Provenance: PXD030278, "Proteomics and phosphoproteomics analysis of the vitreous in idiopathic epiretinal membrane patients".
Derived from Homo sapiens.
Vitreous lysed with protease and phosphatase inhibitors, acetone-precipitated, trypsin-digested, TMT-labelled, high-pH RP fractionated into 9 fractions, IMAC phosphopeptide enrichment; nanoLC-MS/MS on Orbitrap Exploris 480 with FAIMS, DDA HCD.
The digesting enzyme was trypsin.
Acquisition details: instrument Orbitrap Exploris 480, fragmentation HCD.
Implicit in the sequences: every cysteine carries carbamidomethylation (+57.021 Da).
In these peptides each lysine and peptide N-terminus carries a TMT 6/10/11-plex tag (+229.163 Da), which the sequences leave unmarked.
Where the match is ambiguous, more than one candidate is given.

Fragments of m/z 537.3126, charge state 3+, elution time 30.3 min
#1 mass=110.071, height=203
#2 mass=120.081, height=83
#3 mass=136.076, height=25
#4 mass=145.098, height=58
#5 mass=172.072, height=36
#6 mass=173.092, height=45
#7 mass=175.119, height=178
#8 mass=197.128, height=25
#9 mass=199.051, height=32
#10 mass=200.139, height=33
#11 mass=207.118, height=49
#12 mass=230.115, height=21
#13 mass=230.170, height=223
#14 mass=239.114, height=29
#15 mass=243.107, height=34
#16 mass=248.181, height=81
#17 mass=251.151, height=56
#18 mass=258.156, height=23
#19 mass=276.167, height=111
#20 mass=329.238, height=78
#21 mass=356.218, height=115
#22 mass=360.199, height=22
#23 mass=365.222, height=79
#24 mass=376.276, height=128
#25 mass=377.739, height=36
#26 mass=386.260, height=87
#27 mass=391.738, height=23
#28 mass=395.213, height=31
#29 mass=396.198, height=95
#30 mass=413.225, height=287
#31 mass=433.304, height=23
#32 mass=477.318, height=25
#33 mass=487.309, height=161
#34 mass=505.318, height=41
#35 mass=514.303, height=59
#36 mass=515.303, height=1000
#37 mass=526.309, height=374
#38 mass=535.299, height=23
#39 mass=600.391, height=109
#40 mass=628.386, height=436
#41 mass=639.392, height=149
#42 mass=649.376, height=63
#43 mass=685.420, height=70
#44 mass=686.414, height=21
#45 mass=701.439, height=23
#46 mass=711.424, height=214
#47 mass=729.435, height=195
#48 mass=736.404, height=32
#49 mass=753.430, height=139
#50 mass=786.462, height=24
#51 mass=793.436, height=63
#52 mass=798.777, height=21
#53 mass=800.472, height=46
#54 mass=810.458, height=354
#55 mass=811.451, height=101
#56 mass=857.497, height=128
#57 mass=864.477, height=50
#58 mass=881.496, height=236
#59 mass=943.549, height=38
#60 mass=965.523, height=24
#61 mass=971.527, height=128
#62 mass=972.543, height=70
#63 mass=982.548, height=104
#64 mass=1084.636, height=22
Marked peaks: b3 at 515.303, b4 at 628.386, y4 at 526.309, y7 at 810.458, y3 at 413.225, y8 at 881.496, whole tag at 230.170, b5-H2O at 711.424, imm(H) at 110.071, b5 at 729.435, y1 at 175.119, a3 at 487.309, y5 at 639.392, y6 at 753.430, b8 at 971.527, b7 at 857.497, y2 at 276.167, a4 at 600.391, y9 at 982.548, y3-NH3 at 396.198, b2 at 386.260, b1 at 329.238, y7-NH3 at 793.436, int. TA-CO at 145.098, int. LH at 251.151, y8-NH3 at 864.477, y3 2+ at 207.118, b6 at 800.472, int. TA at 173.092, int. GN at 172.072, int. AGN at 243.107, y6-NH3 at 736.404, y3-H2O at 395.213, int. HT at 239.114, y9-NH3 at 965.523, a5 at 701.439, y2-H2O at 258.156, int. TAG at 230.115
First choice: VGEITAGNLLHTR
P(correct): 0.99
Next best: none in contention
Modified residues: only the fixed ones
Share of listed intensity explained: 81%
Protein: Retinol-binding protein 3 (RBP3, P10745)
Location: 565-577
Stretches of unproven order: none